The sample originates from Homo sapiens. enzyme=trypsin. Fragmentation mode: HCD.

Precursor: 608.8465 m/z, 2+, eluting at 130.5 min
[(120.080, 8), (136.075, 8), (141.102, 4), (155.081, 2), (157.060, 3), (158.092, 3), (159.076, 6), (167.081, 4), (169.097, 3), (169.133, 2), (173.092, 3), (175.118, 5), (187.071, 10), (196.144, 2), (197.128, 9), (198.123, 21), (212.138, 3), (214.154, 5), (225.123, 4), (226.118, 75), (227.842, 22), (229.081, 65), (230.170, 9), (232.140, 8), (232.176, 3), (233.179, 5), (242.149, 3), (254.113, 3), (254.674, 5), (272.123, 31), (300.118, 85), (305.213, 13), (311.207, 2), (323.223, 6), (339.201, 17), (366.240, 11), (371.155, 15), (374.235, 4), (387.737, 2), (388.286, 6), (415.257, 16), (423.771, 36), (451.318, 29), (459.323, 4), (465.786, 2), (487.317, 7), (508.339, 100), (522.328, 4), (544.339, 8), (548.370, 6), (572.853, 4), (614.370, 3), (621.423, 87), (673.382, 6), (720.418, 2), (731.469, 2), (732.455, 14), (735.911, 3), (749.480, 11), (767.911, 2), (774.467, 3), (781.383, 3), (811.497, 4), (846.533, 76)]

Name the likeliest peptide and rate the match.
- (+42.01)-ADAAPQLGK(+304.21) [99%]

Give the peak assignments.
{"y1": 451.318, "y2": 508.339, "y3": 621.423, "y4": 749.480, "y5": 846.533, "y5^2+": 423.771, "b2": 229.081, "b3": 300.118, "b4": 371.155, "y4-H2O": 731.469, "y4-NH3": 732.455, "y5-NH3^2+": 415.257, "a3": 272.123, "int AP-CO": 141.102, "int DA-CO": 159.076, "int AP": 169.097, "int DA": 187.071, "int PQ-CO": 198.123, "int QL-CO": 214.154, "int PQ": 226.118, "int QL": 242.149, "int PQL": 339.201, "whole tag": 305.213}

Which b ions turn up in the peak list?
b2, b3 and b4.

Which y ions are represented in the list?
y1, y2, y3, y4 and y5.